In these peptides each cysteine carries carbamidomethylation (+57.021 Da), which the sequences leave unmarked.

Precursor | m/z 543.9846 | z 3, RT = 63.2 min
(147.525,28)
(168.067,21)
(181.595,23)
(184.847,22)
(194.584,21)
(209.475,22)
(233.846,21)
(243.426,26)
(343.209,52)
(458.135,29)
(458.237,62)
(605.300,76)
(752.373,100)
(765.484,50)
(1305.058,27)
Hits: {"LPIALSGLIFFDAPR": 0.90}
PTMs: none
Precursor mass error: +1.8 ppm
Share of listed intensity explained: 58%
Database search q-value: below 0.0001
Taxon: Saccharomyces cerevisiae
Peak annotations:
343.209: y3
458.237: y4
605.300: y5
752.373: y6
765.484: b8

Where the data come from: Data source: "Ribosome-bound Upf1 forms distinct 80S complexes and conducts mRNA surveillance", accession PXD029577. The material is from Saccharomyces cerevisiae. Experimental condition: method: Orbitrap Fusion Lumos, C-terminal FLAG tag dataset. Enzyme used for proteolysis: trypsin.